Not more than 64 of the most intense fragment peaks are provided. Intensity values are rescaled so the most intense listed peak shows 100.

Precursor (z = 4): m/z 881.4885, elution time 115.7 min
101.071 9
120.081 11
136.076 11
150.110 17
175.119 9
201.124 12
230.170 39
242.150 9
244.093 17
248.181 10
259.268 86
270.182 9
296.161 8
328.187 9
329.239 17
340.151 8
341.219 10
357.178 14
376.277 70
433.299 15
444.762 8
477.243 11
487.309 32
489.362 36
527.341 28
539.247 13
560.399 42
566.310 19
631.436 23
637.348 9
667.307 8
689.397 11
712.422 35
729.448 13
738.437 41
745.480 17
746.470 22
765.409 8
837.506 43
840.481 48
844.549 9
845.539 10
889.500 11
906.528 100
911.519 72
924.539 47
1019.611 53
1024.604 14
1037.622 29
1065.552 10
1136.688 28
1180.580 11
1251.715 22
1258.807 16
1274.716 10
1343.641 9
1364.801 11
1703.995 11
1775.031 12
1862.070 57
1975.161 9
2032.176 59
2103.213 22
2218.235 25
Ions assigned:
| m/z | ion |
|---|---|
| 376.277 | y1 |
| 489.362 | y2 |
| 560.399 | y3 |
| 631.436 | y4 |
| 745.480 | y5 |
| 844.549 | y6 |
| 1274.716 | y10 |
| 329.239 | b1 |
| 527.341 | b3 |
| 738.437 | b5 |
| 837.506 | b6 |
| 924.539 | b7 |
| 1037.622 | b8 |
| 1136.688 | b9 |
| 1251.715 | b10 |
| 1364.801 | b11 |
| 906.528 | b7-18 |
| 1019.611 | b8-18 |
| 201.124 | SL internal |
| 244.093 | N[Deamidated]Q internal |
| 296.161 | PTP internal |
| 328.187 | LVD internal |
| 357.178 | LN[Deamidated]Q internal |
| 101.071 | Q immonium |
| 230.170 | intact tag |
Best hit: [TMT6plex]-VPTPNVSLVDLVAELN[Deamidated]QEVTAEEVNAALK[TMT6plex] with an M+1 precursor (0.70) or [TMT6plex]-VPTPNVSLVDLVAELNQ[Deamidated]EVTAEEVNAALK[TMT6plex] with an M+1 precursor (0.15)
Organism: Bacillus subtilis
Precursor neutral mass: 3521.925 Da (M+1 peak)

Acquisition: Source species: Bacillus subtilis PY79. Conditions of this sample: strain: PY79; material: mature spores; extract: high pH reversed-phase peptide fraction; fraction: 4. The digestion used trypsin. The mass spectrometer used for acquisition was Orbitrap Fusion.